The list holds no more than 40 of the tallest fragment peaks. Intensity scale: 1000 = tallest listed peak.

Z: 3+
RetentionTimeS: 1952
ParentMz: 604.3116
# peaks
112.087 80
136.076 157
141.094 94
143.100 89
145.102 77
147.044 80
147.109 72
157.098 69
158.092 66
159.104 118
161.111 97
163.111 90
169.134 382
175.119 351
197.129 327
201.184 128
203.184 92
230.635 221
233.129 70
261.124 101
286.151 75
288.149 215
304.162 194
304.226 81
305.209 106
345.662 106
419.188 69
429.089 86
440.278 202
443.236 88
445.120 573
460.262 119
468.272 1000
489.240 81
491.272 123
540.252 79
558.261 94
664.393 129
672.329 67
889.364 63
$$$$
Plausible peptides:
  [iTRAQ8plex]-YPVIQTDDDRER (prob. 0.99)
Molecular formula: C70[13C]7H123N22[15N]O27
Theoretical neutral mass: 1809.9164 Da
Precursor error: -1.9 ppm
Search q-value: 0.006
From protein: MARVEL domain containing 2 (Marveld2, A0ABK0LD49)
Order not fixed by the main ion series: P2-V3, I4-D7
Fragment ions: 175.119 y_1 +R | 304.162 y_2 +E | 460.262 y_3 +R | 230.635 y_3(2+) | 288.149 y_4(2+) +D | 345.662 y_5(2+) +D | 672.329 y_11(2+) | 468.272 b_1 +[iTRAQ8plex]-Y | 664.393 b_3 +PV | 158.092 y_1-NH3 | 286.151 y_2-H2O | 443.236 y_3-NH3 | 558.261 y_4-NH3 | 889.364 y_7-NH3 | 440.278 a_1 | 169.134 internal-PV-CO | 197.129 internal-PV | 112.087 Imm-R-NH3 | 136.076 Imm-Y | 305.209 tag ion

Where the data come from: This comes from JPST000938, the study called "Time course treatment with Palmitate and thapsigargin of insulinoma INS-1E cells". Sample: Rattus rattus. Sample details: material: INS-1E insulinoma cells; strain: INS-1E. Digestion was done with trypsin. Mass spectrometer: LTQ Orbitrap Velos. Fragmentation method: HCD.